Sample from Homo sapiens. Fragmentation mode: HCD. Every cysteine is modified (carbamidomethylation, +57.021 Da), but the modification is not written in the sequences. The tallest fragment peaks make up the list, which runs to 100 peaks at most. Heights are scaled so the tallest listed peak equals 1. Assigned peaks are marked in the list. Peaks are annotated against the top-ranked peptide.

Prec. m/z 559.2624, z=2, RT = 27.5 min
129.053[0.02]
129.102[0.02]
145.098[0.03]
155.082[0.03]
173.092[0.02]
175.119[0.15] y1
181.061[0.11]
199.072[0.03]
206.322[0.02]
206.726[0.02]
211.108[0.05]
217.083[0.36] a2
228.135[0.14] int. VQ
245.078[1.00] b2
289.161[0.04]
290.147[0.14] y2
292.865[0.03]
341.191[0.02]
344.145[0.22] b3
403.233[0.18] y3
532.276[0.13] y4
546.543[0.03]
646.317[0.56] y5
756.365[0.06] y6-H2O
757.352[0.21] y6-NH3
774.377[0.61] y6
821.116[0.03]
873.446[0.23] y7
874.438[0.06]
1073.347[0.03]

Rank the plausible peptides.
DEVQNEIDR - very strong, 99%

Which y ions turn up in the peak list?
y1, y2, y3, y4, y5, y6 and y7.